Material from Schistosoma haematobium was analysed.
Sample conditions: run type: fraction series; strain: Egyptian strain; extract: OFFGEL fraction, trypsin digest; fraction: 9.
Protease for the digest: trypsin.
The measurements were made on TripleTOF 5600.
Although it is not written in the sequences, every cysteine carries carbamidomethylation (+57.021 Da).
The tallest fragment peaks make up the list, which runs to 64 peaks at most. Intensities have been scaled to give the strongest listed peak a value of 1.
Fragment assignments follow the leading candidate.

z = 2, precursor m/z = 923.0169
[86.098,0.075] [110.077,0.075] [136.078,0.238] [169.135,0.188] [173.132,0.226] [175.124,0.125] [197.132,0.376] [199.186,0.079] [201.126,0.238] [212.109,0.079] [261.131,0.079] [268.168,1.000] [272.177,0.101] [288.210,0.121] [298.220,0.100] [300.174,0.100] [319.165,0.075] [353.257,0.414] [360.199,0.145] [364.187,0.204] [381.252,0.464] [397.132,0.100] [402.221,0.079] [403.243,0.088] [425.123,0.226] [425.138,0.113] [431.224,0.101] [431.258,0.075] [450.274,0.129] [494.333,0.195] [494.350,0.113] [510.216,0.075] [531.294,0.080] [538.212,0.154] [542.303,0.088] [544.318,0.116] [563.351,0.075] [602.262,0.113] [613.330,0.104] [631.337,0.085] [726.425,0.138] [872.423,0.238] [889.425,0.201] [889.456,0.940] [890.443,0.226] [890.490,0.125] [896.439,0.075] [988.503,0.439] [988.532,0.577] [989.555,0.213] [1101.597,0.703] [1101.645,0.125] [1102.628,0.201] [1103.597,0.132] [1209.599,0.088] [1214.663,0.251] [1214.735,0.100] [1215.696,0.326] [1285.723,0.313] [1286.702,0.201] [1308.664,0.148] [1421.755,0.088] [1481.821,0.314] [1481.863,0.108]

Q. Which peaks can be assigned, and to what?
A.
  531.294 y4
  889.456 y7 +PNF
  988.532 y8 +V
  1101.597 y9 +I
  1285.723 y11 +AI
  1481.863 y13 +PV
  201.126 b2 +SI
  364.187 b3 +Y
  631.337 b6 +PVA
  872.423 y7-NH3
  542.303 b5-H2O
  613.330 b6-H2O
  726.425 b7-H2O
  268.168 int PVA
  381.252 int PVAI
  494.333 int PVAII
  602.262 int PNFNE
  86.098 immonium L/I
  136.078 immonium Y

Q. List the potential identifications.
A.
* SIYPVAIIVPNFNELR (very high, 99%)

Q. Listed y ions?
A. y4, y7, y8, y9, y11 and y13.